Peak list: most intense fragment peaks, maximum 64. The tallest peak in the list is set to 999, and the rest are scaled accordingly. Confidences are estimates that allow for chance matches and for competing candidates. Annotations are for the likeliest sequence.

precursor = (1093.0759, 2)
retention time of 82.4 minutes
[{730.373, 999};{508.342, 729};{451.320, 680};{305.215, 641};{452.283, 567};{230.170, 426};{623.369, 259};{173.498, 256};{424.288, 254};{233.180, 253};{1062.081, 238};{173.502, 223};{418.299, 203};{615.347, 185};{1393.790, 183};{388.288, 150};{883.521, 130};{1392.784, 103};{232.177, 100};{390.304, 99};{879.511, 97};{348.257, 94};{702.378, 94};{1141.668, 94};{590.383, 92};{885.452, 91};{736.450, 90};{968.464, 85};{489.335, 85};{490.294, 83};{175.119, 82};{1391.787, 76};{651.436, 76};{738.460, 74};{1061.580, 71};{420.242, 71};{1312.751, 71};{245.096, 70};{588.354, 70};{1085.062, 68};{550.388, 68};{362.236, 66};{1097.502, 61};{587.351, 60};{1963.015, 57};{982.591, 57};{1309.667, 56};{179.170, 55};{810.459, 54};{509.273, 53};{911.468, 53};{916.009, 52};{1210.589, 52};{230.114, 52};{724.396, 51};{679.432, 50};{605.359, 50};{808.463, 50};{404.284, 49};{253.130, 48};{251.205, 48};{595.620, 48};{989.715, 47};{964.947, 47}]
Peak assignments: 451.320: y1; 508.342: y2; 623.369: y3; 736.450: y4; 883.521: y5; 982.591: y6; 452.283: b1; 615.347: b2; 730.373: b3; 605.359: y3-H2O; 1391.787: y11-CH4SO; 424.288: a1; 587.351: a2; 702.378: a3; 230.114: internal AGT; 245.096: internal PM(ox); 305.215: intact tag; 1392.784: y11-CH4SO isotope
ID: (tmtpro)-FYDPM(ox)AGTVFLDGK(tmtpro) - high, 99%
Modifications: a TMTpro tag on the N-terminus, oxidation on M5 and a TMTpro tag on K14
Precursor mass error: -2.3 ppm
Bonds covered: 9 of 13
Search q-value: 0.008
Neutral mass: 2184.137 Da
Residues whose order the peaks leave open: P4-T8

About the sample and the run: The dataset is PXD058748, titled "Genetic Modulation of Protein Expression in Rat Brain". Material from Rattus norvegicus was analysed. Sample conditions: material: whole brain. The digesting enzyme was trypsin. Which instrument and fragmentation? Orbitrap Fusion and HCD.